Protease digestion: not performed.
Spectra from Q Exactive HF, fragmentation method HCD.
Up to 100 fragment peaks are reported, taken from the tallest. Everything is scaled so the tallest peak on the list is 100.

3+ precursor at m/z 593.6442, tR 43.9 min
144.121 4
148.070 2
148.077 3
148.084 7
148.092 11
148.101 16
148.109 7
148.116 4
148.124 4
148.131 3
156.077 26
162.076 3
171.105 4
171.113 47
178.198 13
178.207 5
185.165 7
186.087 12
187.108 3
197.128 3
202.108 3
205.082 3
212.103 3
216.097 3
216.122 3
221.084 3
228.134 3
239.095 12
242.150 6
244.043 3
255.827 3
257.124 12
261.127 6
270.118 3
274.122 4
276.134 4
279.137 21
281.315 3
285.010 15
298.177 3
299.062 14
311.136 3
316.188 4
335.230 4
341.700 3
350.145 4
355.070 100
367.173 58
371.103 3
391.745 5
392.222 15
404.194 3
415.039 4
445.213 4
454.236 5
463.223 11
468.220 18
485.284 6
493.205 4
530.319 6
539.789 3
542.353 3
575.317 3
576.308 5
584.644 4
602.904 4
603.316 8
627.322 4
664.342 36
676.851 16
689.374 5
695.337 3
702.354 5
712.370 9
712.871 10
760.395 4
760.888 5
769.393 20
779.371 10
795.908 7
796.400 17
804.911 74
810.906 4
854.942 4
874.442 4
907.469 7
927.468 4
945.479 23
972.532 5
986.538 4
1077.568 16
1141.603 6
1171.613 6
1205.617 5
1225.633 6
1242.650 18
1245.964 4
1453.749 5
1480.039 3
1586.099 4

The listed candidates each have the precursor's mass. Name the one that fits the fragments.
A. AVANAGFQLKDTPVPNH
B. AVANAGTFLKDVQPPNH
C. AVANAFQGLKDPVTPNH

Option C. The matched b and y ions number 13 for A, 9 for B and 18 for C.

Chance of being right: 0.99
Fragment annotation: 804.911 = y15++, 367.173 = y3, 171.113 = b2, 664.342 = y6, 156.077 = y1, 769.393 = y14++, 468.220 = y4, 796.400 = y15-NH3++, 1077.568 = y10, 676.851 = y12++, 186.087 = internal-AN, 257.124 = internal-ANA, 779.371 = y7, 712.871 = y13++ M+1, 712.370 = y13++, 603.316 = y11++, 907.469 = y8, 795.908 = y15-H2O++, 242.150 = b3, 702.354 = b7, 454.236 = y8++, 1205.617 = y11, 350.145 = y3-NH3, 276.134 = internal-FQ, 270.118 = y2, 404.194 = internal-ANAF, 197.128 = internal-PV, 298.177 = internal-PVT, 212.103 = internal-PN